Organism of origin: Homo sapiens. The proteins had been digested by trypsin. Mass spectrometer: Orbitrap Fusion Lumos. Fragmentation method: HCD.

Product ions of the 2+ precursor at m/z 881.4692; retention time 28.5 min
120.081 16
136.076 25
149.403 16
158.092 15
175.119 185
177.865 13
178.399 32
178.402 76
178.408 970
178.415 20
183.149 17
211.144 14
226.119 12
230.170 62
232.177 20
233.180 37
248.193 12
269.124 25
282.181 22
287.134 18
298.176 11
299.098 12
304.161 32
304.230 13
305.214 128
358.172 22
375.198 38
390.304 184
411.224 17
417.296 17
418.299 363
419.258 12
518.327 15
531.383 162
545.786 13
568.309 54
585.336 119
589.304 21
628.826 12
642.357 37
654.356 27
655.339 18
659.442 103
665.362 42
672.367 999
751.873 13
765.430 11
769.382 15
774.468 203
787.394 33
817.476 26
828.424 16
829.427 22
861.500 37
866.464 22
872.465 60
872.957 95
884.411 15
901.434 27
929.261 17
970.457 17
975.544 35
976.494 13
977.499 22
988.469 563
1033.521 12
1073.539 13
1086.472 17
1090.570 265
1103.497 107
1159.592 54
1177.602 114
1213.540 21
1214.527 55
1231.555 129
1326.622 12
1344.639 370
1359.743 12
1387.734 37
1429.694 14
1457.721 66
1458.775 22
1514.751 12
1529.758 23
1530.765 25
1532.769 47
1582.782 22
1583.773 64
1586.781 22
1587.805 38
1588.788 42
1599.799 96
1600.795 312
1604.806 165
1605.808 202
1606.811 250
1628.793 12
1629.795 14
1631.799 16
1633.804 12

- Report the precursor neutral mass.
  Result 1760.924 Da; calc: (m/z − 1.00728) × 2.

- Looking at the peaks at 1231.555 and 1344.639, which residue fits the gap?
  Gap of 113.084 observed, consistent with residue mass 113.084 for leucine or isoleucine (L/I).

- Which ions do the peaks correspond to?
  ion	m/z
y1-NH3	158.09
y1	175.12
internal PL-CO	183.15
internal PL	211.14
internal PLA	282.18
y2-NH3	287.13
internal SPL	298.18
y2	304.16
whole tag	305.21
y3-NH3	358.17
y3	375.20
a1	390.30
internal PLAE	411.22
b1	418.30
b2	531.38
y5-NH3	568.31
y5	585.34
y6-H2O	654.36
y6-NH3	655.34
b3	659.44
y6	672.37
y7-H2O	769.38
b4	774.47
y7	787.39
b5	861.50
precursor-H2O^2	872.47
precursor-NH3^2	872.96
y8-NH3	884.41
y8	901.43
y9-H2O	970.46
b6	975.54
y9	988.47
b7-NH3	1073.54
y10-NH3	1086.47
b7	1090.57
y10	1103.50
b8-H2O	1159.59
b8	1177.60
y11-H2O	1213.54
y11-NH3	1214.53
y11	1231.56
y12-H2O	1326.62
y12	1344.64
a10	1359.74
b10	1387.73
b11	1458.78
b12	1587.81

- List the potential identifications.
  (tmtpro)-ILQDSNDSPLAER
Assignment confidence: confident

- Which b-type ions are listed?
  b1, b2, b3, b4, b5, b6, b7, b8, b10, b11 and b12.

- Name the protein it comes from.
  Spindlin-3 (SPIN3, Q5JUX0), residues 188 to 200.